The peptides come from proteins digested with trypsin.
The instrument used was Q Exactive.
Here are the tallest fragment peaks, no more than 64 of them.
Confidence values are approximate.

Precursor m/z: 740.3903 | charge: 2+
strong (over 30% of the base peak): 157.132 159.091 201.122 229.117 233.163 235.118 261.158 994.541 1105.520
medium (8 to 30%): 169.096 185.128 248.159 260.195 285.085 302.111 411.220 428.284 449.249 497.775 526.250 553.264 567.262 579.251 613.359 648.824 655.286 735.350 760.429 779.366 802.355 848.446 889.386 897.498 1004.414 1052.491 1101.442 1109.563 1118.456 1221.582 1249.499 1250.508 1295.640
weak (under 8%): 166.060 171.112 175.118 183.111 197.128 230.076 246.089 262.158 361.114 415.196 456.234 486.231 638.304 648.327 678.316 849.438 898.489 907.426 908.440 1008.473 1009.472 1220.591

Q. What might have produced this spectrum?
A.
1. AIWDPHFGQPAIK [0.99]

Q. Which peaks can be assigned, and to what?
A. 157.132 (a2) | 159.091 (W immonium) | 185.128 (b2) | 260.195 (y2) | 415.196 (internal-IWD) | 428.284 (y4) | 449.249 (y8++) | 486.231 (b4) | 497.775 (y9++) | 567.262 (internal-PHFGQ) | 613.359 (y6) | 648.327 (y11++) | 760.429 (y7) | 897.498 (y8) | 994.541 (y9) | 1052.491 (b9) | 1109.563 (y10) | 1220.591 (b11) | 1295.640 (y11)

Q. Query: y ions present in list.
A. y2, y4, y6, y7, y8, y9, y10 and y11.

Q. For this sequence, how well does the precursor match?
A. Using the theoretical m/z of 740.3908, one obtains an error of -0.7 ppm.